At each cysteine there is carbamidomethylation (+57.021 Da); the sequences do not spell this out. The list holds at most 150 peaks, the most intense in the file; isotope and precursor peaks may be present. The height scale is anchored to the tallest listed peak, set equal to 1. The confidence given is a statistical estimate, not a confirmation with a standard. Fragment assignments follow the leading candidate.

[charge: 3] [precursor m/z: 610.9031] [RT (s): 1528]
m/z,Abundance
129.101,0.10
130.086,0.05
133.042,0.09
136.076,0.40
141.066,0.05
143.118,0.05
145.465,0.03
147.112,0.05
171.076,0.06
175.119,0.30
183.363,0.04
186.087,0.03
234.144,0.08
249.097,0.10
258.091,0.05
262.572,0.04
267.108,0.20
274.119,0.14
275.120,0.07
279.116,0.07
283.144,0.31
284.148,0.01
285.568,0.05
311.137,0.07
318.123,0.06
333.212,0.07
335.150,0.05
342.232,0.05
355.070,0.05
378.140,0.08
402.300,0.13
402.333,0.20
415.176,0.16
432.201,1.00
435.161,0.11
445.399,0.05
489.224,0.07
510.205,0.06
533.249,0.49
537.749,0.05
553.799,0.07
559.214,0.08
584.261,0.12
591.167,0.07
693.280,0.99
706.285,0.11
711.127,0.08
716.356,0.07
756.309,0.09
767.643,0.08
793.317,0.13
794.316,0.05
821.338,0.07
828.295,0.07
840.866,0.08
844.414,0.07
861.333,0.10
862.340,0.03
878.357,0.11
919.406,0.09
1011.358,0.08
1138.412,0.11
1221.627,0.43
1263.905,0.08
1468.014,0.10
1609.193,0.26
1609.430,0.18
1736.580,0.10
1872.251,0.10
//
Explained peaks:
175.119 y1 +R
335.150 y2 +C
432.201 y3 +P
533.249 y4 +T
693.280 y5 +C
821.338 y6 +Q
878.357 y7 +G
311.137 b2 +FY
706.285 b5 +EHE
793.317 b6 +S
1138.412 b9 +CGQ
318.123 y2-NH3
415.176 y3-NH3
861.333 y7-NH3
283.144 a2
186.087 GQ internal
249.097 EH-H2O internal
258.091 PC internal
267.108 EH internal
559.214 YEHE internal
133.042 Imm-C(cam)
136.076 Imm-Y
284.148 a2 13C
794.316 b6 13C
862.340 y7-NH3 13C
Best hit: FYEHESCGQCTPCR
Estimated confidence: 0.99
Alternatives: none
PTMs: only the fixed ones | Mass error: -2.5 ppm | Cleavages seen: 10 of 13 | From protein: NADH dehydrogenase [ubiquinone] flavoprotein 1, mitochondrial (A0A3Q0KC95) | Order not shown by the fragments: F1-Y2, E3-E5

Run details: The sample was taken from Schistosoma mansoni. Sample conditions: material: esophageal fragment of adult worm; time: adult, 45 days after mouse infection. The enzyme used for digestion was trypsin. These spectra were measured on Q Exactive HF.